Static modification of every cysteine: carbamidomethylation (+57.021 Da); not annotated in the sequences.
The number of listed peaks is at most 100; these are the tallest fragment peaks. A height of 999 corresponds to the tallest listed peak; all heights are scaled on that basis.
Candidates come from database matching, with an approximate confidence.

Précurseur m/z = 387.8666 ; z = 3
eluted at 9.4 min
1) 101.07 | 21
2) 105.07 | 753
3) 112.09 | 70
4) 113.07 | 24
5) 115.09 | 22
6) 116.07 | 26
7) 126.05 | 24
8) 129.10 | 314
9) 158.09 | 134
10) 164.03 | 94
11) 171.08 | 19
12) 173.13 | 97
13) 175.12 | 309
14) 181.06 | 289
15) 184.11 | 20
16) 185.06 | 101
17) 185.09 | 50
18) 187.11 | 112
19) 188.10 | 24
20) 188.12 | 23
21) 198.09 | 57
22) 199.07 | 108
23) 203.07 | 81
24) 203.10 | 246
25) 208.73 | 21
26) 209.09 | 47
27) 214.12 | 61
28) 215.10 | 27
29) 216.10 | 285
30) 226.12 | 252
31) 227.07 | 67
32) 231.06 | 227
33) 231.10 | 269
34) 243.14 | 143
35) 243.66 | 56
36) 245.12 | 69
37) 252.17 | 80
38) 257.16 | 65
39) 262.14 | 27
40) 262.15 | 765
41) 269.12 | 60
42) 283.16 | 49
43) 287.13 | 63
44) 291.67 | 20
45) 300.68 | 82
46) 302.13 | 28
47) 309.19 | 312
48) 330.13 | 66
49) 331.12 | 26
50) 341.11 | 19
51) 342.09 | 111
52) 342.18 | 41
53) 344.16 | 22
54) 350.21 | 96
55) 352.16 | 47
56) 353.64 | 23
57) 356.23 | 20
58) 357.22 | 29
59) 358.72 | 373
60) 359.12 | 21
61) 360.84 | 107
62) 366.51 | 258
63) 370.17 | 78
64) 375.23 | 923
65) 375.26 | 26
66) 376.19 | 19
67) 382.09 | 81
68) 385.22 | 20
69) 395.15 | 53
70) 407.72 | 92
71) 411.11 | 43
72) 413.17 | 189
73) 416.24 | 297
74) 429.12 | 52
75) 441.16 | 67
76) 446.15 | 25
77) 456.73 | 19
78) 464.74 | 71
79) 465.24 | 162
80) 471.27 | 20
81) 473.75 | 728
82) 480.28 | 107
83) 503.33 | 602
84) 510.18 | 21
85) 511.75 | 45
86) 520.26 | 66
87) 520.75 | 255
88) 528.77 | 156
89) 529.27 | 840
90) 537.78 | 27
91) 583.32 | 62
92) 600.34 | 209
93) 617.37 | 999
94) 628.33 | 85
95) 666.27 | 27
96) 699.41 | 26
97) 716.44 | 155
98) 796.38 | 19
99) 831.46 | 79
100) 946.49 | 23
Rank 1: SQDDVNKISR [99%]
PTMs: none; Monoisotopic mass: 1160.5786 Da; Intensity explained: 65%; Bond coverage: 9 of 9; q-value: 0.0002; From protein: Collagen alpha-1(XIV) chain (COL14A1, Q05707); Protein positions: 1146-1155; Order not fixed by the main ion series: none
Peak identities: {"immonium Q": 101.07, "immonium R-NH3": 112.09, "y1-NH3": 158.09, "y1": 175.12, "internal-DV-CO": 187.11, "a2": 188.10, "y3^2": 188.12, "b2-H2O": 198.09, "b2-NH3": 199.07, "internal-DD-CO": 203.07, "internal-VN": 214.12, "internal-DV": 215.10, "b2": 216.10, "internal-DD": 231.06, "internal-NK": 243.14, "y4-NH3^2": 243.66, "y2-NH3": 245.12, "y4^2": 252.17, "y2": 262.15, "y5-NH3^2": 300.68, "y5^2": 309.19, "internal-DDV": 330.13, "b3": 331.12, "y6-NH3^2": 350.21, "internal-NKI": 356.23, "y3-H2O": 357.22, "y6^2": 358.72, "internal-QDD": 359.12, "y3": 375.23, "y7-NH3^2": 407.72, "y7^2": 416.24, "b4-NH3": 429.12, "b4": 446.15, "y8-H2O^2": 464.74, "y8-NH3^2": 465.24, "y8^2": 473.75, "y4": 503.33, "y9-H2O^2": 528.77, "y9-NH3^2": 529.27, "y9^2": 537.78, "y5-NH3": 600.34, "y5": 617.37, "y6-NH3": 699.41, "y6": 716.44, "y7": 831.46, "y8": 946.49}

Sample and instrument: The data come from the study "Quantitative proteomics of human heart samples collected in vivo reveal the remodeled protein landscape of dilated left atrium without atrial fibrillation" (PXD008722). Sample: Homo sapiens. Conditions of this sample: material: right atrium biopsy; clinical group: mitral valve regurgitation; fraction: 8. Digestion: trypsin. The instrument was Q Exactive, and the fragmentation method was HCD.